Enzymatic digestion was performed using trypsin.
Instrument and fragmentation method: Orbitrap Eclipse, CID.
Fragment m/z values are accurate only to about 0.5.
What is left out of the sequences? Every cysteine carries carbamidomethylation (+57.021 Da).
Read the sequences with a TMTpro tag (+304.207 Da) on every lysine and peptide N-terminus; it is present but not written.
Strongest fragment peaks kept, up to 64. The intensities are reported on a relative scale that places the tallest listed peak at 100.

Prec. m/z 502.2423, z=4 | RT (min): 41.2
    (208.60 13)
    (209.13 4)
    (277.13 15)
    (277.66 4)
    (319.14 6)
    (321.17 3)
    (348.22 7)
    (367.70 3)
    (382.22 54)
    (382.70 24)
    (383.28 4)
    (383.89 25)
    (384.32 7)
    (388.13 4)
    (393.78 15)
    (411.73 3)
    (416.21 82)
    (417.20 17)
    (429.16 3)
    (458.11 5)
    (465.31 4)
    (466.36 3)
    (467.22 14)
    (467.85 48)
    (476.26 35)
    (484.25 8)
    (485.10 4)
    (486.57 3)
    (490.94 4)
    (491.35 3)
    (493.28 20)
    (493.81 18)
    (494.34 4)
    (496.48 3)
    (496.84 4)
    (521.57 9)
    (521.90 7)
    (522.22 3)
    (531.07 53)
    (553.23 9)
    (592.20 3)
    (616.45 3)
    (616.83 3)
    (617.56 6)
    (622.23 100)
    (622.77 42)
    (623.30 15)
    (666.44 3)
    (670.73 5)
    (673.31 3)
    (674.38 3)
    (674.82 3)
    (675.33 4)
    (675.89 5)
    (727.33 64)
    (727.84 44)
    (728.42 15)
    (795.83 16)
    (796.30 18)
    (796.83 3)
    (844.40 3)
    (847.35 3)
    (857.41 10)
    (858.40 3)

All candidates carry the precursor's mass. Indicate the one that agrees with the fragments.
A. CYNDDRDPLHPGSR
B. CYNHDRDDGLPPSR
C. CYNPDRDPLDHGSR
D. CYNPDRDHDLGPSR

Option: A; peptide: CYNDDRDPLHPGSR.

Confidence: very strong
Fragment ions:
| m/z | ion |
|---|---|
| 319.14 | y3 |
| 416.21 | y4 |
| 208.60 | y4++ |
| 553.23 | y5 |
| 277.13 | y5++ |
| 666.44 | y6 |
| 382.22 | y7++ |
| 383.89 | y10+++ |
| 465.31 | b1 |
| 857.41 | b4 |
| 622.23 | b7++ |
| 727.33 | b9++ |
| 796.30 | b10++ |
| 531.07 | b10+++ |
| 844.40 | b11++ |
| 417.20 | y4 M+1 |
| 858.40 | b4 M+1 |